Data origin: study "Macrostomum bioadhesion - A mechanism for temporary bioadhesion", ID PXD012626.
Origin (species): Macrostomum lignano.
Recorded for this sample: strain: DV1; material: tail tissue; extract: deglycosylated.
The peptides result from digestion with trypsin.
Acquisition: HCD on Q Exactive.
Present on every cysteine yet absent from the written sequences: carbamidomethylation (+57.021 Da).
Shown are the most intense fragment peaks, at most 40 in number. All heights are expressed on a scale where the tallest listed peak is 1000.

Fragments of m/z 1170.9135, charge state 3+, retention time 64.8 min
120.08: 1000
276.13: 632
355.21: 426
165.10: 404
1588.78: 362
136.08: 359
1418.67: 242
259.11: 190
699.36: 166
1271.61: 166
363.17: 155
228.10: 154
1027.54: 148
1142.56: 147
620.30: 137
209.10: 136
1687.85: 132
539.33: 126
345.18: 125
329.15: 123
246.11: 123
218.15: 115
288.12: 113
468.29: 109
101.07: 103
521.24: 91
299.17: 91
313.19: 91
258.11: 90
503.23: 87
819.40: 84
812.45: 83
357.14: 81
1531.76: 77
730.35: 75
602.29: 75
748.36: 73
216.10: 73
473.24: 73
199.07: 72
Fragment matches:
101.07  imm. Q
120.08  imm. F
136.08  imm. Y
209.10  internal-HA
216.10  internal-QS
218.15  y2+
228.10  internal-SSA-H2O
246.11  internal-SSA
258.11  internal-QE
259.11  b2-NH3+
276.13  b2+
288.12  internal-EAS
299.17  internal-AVQ
313.19  internal-QAL
329.15  internal-QEA
345.18  internal-SSAV
355.21  y3+
363.17  b3+
468.29  y4+
503.23  b5-H2O+
521.24  b5+
539.33  y5+
602.29  b6-H2O+
620.30  b6+
699.36  y6+
730.35  b7-H2O+
748.36  b7+
812.45  y7+
819.40  b8+
1027.54  y9+
1142.56  y10+
1271.61  y11+
1418.67  y12+
1531.76  y13+
1588.78  y14+
1687.85  y15+
Rank 1: FQSSAVQALQEASEAYLVGLFEDTNLCAIHAK
Assignment confidence: 99%
Modifications: only the fixed ones
Elemental formula: C155H240N40O51S
Mass error: +1.4 ppm
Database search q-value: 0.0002
Order taken from the database: F1-Q2, S4-A5, L9-L17, T24-N25, A31-K32